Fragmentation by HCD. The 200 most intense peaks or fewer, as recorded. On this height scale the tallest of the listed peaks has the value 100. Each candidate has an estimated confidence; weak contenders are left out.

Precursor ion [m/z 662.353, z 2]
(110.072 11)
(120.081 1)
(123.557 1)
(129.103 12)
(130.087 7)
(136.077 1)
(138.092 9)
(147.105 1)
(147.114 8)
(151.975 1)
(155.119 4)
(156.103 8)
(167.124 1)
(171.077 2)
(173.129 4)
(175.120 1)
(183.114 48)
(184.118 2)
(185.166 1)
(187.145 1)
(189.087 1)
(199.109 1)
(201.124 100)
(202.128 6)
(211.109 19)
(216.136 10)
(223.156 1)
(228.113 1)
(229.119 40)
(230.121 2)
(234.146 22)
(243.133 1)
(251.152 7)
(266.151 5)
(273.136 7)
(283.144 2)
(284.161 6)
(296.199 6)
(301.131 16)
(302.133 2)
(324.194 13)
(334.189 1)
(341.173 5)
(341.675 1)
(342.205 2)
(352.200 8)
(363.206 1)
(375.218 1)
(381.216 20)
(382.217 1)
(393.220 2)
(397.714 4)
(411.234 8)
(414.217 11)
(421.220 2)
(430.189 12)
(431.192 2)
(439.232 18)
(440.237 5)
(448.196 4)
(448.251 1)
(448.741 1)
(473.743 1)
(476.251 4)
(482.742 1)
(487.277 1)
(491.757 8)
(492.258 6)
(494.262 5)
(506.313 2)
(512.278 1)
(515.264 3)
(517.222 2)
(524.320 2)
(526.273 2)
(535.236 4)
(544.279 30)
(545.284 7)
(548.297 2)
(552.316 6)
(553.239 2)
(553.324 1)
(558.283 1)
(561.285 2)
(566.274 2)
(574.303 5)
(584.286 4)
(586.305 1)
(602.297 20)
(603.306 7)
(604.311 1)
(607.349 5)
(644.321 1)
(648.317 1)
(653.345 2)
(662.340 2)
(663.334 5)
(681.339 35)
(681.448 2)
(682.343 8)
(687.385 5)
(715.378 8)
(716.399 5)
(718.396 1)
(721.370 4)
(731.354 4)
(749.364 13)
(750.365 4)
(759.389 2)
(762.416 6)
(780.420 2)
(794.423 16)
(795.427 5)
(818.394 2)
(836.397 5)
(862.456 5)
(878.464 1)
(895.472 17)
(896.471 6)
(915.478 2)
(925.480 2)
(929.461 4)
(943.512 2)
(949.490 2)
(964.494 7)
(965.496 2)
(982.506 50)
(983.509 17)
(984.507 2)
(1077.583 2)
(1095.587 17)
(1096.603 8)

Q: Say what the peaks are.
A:
201.124: a2+
982.506: y8+
229.119: b2+
681.339: y5+
544.279: y4+
234.146: y2+
381.216: y3+
211.109: b2-H2O+
439.232: y7-H2O++
983.509: y8+ isotope
1095.587: y9+
895.472: y7+
301.131: int. HY
794.423: y6+
324.194: b3-H2O+
129.103: y1-H2O+
110.072: Imm-H
414.217: int. LHY
216.136: y2-H2O+
491.757: y8++
682.343: y5+ isotope
147.114: y1+
352.200: int. TLH
545.284: y4+ isotope
273.136: int. HY-CO
251.152: int. LH
130.087: y1-NH3+
964.494: y8-H2O+
762.416: b7-H2O+
896.471: y7+ isotope
202.128: a2+ isotope
492.258: y8++ isotope
795.427: y6+ isotope
341.173: y5++
397.714: y6++
535.236: int. HYFS
515.264: int. TLHY
171.077: int. ST-H2O
342.205: b3+
1077.583: y9-H2O+
984.507: y8+ 2nd isotope
925.480: b8-H2O+
302.133: int. HY isotope
561.285: int. LHYF
526.273: y4-H2O+
653.345: prec-H2O++
548.297: y9++
230.121: b2+ isotope
965.496: y8-H2O+ isotope
136.077: Imm-Y
189.087: int. ST
382.217: y3+ isotope
512.278: b5-H2O+
334.189: int. TLH-H2O
363.206: y3-H2O+
223.156: int. LH-CO
341.675: y5++ isotope
120.081: Imm-F

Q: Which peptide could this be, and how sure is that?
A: EVISTLHYFSK
How sure: 99%
Other possibilities: none

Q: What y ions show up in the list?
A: y1, y2, y3, y4, y5, y6, y7, y8 and y9.

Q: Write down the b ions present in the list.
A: b2 and b3.

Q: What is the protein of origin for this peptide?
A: DCC-interacting protein 13-beta (APPL2, Q8NEU8), residues 81 to 91.

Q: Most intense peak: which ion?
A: It is a2+ at m/z 201.124: the first 2 residues (EV), charge 1+, minus CO.